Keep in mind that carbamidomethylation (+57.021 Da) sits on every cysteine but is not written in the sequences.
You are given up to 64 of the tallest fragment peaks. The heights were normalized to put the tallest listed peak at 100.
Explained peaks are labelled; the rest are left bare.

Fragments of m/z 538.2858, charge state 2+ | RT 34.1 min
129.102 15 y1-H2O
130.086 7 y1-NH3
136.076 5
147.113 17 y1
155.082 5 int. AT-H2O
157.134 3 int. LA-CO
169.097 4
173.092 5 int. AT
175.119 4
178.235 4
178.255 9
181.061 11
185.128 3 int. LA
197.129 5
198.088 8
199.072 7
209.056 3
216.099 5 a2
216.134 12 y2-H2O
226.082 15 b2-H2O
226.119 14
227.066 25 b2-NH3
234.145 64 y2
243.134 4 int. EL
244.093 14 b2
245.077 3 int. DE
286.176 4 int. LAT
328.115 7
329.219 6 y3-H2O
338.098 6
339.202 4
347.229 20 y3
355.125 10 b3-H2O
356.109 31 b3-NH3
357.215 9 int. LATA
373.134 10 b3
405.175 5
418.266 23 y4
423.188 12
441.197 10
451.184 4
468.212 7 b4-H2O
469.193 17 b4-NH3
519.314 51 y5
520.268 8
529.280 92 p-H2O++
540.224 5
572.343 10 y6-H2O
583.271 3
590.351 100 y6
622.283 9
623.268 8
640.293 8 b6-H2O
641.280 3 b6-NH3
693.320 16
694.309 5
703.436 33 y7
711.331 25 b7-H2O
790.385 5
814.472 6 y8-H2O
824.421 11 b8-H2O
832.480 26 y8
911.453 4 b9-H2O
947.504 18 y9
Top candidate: QDELATAISK
Posterior probability: 99%
Other contenders: none found
PTMs: none
Formula: C45H78N12O18
Mass error: +1.2 ppm
Backbone bonds with an ion: 9 of 9
Neutral mass: 1074.557 Da

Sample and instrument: Organism(s): Moorella thermoacetica ATCC 39073. Conditions of this sample: strain: ATCC 39073. Digestion: trypsin. These are HCD spectra acquired on Orbitrap Fusion Lumos.